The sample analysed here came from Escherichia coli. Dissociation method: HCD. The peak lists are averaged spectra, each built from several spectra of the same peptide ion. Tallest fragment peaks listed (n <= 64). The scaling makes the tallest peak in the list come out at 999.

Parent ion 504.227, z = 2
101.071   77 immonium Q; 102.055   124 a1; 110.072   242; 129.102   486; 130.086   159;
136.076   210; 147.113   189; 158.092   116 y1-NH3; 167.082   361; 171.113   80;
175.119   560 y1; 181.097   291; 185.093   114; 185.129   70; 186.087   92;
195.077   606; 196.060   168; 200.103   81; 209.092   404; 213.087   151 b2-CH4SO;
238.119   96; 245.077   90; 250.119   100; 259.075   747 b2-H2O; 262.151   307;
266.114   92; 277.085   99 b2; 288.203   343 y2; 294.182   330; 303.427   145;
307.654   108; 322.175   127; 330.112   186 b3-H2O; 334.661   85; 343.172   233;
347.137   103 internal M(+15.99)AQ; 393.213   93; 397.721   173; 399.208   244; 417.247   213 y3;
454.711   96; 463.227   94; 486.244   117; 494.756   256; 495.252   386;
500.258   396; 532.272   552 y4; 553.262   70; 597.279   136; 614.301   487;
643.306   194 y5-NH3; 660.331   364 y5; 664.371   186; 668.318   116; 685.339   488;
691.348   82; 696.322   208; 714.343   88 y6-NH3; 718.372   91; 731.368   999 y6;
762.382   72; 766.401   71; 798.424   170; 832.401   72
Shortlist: {"EM(+15.99)AQDELR": 0.99}
Modified residues: oxidation on M2
Share of listed intensity explained: 34%
Cleavages seen: 6 of 7
From protein: Peptide chain release factor RF1 (prfA, P0A7I0)